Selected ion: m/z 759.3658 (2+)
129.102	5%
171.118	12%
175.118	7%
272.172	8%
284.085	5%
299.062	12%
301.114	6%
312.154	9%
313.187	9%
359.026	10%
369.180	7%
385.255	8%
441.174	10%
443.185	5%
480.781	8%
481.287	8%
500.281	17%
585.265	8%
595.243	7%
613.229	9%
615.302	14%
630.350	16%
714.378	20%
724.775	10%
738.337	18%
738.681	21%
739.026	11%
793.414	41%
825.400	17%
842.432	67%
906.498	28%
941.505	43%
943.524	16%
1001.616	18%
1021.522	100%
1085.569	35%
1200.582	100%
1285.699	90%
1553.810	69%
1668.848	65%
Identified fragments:
175.118 y(1)
272.172 y(2)
385.255 y(3)
500.281 y(4)
615.302 y(5)
714.378 y(6)
825.400 y(7)-17
842.432 y(7)
941.505 y(8)
1085.569 y(10)
1200.582 y(11)
Top hit: GLM(ox)DGSVQVDDIPR
How sure: 0.99
Alternatives: none
Modifications: oxidation on M3
Monoisotopic mass: 1516.7192 Da
Bond coverage: 10 of 13
Source protein: Carboxypeptidase (CHLRE_17g734900v5, A0A2K3CRC1)
Protein positions: 423-436
Taxon: Chlamydomonas reinhardtii
Precursor neutral mass: 1516.717 Da
Residues whose order the peaks leave open: G1-M3, G5-S6

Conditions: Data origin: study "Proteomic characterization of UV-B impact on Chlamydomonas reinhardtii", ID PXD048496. The biological material was derived from Chlamydomonas reinhardtii. Sample conditions: material: cells, membrane-enriched pellet; treatment: UV-B; time: 16 h; medium: High Salt Medium. Digested with trypsin. Spectrometer: Q Exactive HF.